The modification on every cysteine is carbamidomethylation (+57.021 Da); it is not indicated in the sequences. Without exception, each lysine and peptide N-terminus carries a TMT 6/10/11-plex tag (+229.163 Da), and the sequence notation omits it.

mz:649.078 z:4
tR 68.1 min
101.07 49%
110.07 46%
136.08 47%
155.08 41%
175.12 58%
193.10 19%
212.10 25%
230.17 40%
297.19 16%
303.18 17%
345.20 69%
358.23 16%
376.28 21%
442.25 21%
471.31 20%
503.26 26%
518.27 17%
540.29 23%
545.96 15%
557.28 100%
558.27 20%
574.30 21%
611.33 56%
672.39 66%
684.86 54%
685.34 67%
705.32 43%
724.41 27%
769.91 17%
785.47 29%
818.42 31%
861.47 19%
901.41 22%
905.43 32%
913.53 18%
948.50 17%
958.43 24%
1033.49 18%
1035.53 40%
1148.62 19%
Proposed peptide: DPDQTDGPGLGYLSSHIAHVER
Conf.: firm
Modified residues: only the fixed ones
Chemical formula: C109[13C]4H174N31[15N]O38
Monoisotopic mass: 2592.2771 Da
Bond coverage: 16 of 21
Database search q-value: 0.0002
Species: Canis lupus
Residues the ladder does not order: T5-D6, G9-L10, G11-Y12, H19-E21
Explained peaks:
ion	m/z
immonium Q	101.07
immonium H	110.07
immonium Y	136.08
int GP	155.08
y1	175.12
int GPG	212.10
whole tag	230.17
b1	345.20
b2	442.25
y9++	518.27
y4	540.29
y15+++	545.96
b3	557.28
y5	611.33
y12++	684.86
b4	685.34
y6	724.41
y14++	769.91
y7	861.47
b6	901.41
y8	948.50
b7	958.43
y9	1035.53
y10	1148.62

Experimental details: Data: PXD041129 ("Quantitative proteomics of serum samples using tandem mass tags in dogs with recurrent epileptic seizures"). Sample: Canis lupus. The sample: material: serum. Digestion enzyme: trypsin. What were the spectra measured on? Q Exactive.